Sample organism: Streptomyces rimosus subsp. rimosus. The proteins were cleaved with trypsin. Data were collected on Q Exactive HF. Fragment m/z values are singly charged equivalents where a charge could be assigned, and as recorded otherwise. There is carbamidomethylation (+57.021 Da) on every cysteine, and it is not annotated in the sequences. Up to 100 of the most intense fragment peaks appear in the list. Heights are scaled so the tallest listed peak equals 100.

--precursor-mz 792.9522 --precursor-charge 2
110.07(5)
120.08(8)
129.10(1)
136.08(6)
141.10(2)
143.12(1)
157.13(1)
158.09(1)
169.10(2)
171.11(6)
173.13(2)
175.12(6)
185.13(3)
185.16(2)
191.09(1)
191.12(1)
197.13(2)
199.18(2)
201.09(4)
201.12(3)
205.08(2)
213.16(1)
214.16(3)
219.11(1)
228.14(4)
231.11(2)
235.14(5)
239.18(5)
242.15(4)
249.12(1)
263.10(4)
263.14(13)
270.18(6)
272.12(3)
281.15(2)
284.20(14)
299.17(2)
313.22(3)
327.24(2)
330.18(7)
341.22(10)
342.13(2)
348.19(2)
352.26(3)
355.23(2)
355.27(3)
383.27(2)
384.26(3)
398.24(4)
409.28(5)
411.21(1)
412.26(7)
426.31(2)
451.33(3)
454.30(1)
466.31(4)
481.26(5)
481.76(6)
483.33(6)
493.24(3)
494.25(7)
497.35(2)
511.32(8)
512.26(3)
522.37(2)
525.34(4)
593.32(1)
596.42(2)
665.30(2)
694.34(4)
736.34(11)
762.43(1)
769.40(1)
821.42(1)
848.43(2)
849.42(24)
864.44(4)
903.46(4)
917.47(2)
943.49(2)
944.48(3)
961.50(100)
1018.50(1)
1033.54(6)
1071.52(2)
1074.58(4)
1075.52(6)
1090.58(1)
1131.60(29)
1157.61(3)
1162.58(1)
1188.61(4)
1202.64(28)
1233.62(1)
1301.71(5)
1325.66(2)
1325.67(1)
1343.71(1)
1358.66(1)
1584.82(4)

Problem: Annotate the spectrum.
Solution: a2 (143.12) | y1-NH3 (158.09) | b2 (171.11) | int. LS-CO (173.13) | y1 (175.12) | int. LV-CO (185.16) | int. LS (201.12) | int. LV (213.16) | int. VAG (228.14) | int. AGL (242.15) | int. GLV (270.18) | b3 (284.20) | int. GLVA (341.22) | a4 (355.27) | b4 (383.27) | b5 (454.30) | y9++ (481.26) | a6 (483.33) | b6 (511.32) | y6 (694.34) | y8 (864.44) | y9-H2O (943.49) | y9-NH3 (944.48) | y9 (961.50) | y10 (1074.58) | y11 (1131.60) | y12 (1202.64) | y13 (1301.71)

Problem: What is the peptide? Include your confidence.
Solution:
- IGLVAGLPGLSTTTER - 0.99

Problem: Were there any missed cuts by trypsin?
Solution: Zero.

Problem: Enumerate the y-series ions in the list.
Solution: y1, y6, y8, y9, y10, y11, y12 and y13.